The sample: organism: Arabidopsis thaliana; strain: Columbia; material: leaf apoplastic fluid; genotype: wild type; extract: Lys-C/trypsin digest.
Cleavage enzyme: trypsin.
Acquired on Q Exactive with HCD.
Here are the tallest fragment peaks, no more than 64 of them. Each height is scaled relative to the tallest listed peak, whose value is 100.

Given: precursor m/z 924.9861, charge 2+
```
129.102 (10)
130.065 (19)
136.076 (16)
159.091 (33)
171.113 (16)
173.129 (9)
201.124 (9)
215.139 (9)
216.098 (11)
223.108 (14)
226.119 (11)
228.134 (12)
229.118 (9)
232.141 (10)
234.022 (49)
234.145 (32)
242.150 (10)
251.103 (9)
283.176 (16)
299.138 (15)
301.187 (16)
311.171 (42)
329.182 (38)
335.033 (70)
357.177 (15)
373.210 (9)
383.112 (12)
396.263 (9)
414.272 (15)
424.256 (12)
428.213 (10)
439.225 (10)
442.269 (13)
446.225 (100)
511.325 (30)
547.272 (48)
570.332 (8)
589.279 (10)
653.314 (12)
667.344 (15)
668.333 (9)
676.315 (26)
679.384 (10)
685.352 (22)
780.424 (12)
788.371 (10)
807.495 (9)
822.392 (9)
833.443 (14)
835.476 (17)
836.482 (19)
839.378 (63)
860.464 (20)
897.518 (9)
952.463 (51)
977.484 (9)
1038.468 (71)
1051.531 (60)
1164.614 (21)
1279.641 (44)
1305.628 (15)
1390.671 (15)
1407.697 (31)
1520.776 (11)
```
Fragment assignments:
y1-H2O: 129.102
Imm-Y: 136.076
b2: 171.113
int DI-CO: 201.124
int TL: 215.139
int GGT: 216.098
b3: 228.134
int DI: 229.118
y2: 234.145
int LQ: 242.150
a4: 301.187
b4-H2O: 311.171
b4: 329.182
int LQD: 357.177
a5: 414.272
b5-H2O: 424.256
y4-H2O: 428.213
b5: 442.269
y4: 446.225
y5: 547.272
b7-H2O: 667.344
y6: 676.315
b7: 685.352
b8-H2O: 780.424
y7: 839.378
y8: 952.463
y9: 1051.531
y10: 1164.614
y11: 1279.641
y12-NH3: 1390.671
y12: 1407.697
y13: 1520.776
Rank 1: IGGTLQDIVIYETPDSK (99%)
Elemental formula: C82H133N19O29
Mass error: +3.2 ppm
Neutral mass: 1847.958 Da
Residues the ladder does not order: I1-G2, P14-D15, S16-K17